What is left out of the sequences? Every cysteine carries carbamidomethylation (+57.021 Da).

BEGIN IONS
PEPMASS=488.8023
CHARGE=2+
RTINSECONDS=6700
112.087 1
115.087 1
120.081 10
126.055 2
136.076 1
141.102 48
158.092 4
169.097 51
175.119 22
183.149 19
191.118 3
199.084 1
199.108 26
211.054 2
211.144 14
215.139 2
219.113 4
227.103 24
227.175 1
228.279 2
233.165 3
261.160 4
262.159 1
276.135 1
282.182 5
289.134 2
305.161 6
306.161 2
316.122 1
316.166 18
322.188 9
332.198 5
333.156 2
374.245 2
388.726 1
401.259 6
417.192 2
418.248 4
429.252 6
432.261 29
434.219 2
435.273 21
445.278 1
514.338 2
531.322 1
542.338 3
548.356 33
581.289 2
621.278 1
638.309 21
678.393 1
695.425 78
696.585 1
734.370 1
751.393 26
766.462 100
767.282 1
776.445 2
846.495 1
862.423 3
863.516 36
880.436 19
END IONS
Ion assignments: 175.119: y1 +R, 322.188: y2 +F, 435.273: y3 +L, 548.356: y4 +L, 695.425: y5 +F, 766.462: y6 +A, 863.516: y7 +P, 432.261: y7²⁺, 211.144: b2 +LP, 282.182: b3 +A, 429.252: b4 +F, 542.338: b5 +L, 158.092: y1-NH3, 305.161: y2-NH3, 418.248: y3-NH3, 678.393: y5-NH3, 846.495: y7-NH3, 183.149: a2, 401.259: a4, 514.338: a5, 141.102: int(PA-CO), 169.097: int(PA), 191.118: int(AF-CO), 219.113: int(AF), 227.175: int(LL), 233.165: int(FL-CO), 261.160: int(FL), 316.166: int(PAF), 332.198: int(AFL), 374.245: int(FLL), 445.278: int(AFLL), 112.087: immonium R-NH3, 120.081: immonium F
Peptide matches:
- LPAFLLFR | 99%
Modified residues: none
Calculated mass: 975.5906 Da
Precursor mass error: -0.5 ppm
Share of listed intensity explained: 78%
Source protein: RNase H type-1 domain-containing protein (A0A8R2QTS7)
Taxon: Bombyx mori
Neutral mass: 975.590 Da

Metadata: Taxon: Bombyx mori. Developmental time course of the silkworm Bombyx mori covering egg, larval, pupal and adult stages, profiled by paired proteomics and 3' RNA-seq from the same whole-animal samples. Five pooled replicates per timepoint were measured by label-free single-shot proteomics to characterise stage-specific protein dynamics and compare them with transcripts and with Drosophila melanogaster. Sample details: material: whole animal; time: egg, freshly laid (white); stage: egg. The proteins had been digested by trypsin. Recorded with HCD fragmentation (instrument: Orbitrap Exploris 480).